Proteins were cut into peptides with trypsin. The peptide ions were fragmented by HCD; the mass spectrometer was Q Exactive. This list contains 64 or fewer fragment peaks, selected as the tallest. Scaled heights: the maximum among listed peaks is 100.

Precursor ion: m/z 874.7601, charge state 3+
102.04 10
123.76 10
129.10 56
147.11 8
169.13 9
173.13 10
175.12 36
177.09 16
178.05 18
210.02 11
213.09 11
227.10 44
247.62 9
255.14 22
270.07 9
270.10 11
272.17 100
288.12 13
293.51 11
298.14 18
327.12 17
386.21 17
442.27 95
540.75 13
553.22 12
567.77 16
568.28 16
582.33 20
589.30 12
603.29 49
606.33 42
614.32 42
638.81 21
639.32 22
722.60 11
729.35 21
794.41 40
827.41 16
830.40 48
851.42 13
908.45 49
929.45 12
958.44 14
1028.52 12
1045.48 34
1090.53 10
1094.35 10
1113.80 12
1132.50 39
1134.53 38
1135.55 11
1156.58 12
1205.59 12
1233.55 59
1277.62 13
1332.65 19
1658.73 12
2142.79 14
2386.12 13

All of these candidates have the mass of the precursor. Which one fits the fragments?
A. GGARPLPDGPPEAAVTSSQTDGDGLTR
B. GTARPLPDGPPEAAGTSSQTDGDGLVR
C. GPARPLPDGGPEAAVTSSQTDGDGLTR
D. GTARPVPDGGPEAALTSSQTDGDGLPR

D
The counts of b and y ions that match are 1 for A, 4 for B, 1 for C and 18 for D.

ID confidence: secure, 99%
Explained peaks: 175.12 y1, 272.17 y2, 442.27 y4, 614.32 y6, 729.35 y7, 830.40 y8, 958.44 y9, 1045.48 y10, 1132.50 y11, 1233.55 y12, 386.21 b4, 582.33 b6, 794.41 b8, 851.42 b9, 908.45 b10, 1134.53 b12, 567.77 b12^2, 1205.59 b13, 603.29 b13^2, 638.81 b14^2, 255.14 y2-17, 213.09 int. PD, 227.10 int. PE, 298.14 int. PEA, 327.12 int. PDGG, 553.22 int. PDGGPE, 568.28 b12^2+i